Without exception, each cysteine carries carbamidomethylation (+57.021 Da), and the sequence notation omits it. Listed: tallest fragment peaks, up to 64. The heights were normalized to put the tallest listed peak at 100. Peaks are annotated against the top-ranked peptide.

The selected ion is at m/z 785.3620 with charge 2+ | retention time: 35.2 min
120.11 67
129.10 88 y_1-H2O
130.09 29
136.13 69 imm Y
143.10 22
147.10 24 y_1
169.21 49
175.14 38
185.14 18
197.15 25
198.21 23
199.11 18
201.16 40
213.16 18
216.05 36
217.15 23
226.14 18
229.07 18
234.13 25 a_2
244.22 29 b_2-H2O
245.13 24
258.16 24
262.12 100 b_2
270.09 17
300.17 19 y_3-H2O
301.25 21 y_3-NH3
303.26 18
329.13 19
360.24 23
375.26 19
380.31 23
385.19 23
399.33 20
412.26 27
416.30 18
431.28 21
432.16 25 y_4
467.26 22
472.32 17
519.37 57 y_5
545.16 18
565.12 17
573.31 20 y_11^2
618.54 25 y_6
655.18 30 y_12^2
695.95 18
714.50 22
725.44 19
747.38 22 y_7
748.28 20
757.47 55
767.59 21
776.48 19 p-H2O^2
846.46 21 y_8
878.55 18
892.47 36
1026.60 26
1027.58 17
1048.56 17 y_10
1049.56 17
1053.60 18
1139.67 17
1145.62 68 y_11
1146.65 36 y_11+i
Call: FNYPSDVEVSNNGK, almost certain
Chemical formula: C68H100N18O25; Calculated monoisotopic mass: 1568.7107 Da; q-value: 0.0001

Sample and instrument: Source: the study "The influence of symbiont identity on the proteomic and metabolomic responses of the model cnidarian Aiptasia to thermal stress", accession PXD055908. The sample comes from Exaiptasia diaphana. Experimental condition: material: host tissue fraction (symbionts removed). Proteolytic enzyme: trypsin. Measured on Orbitrap Fusion Lumos (HCD). MS2 resolution: low (0.5 m/z tolerance).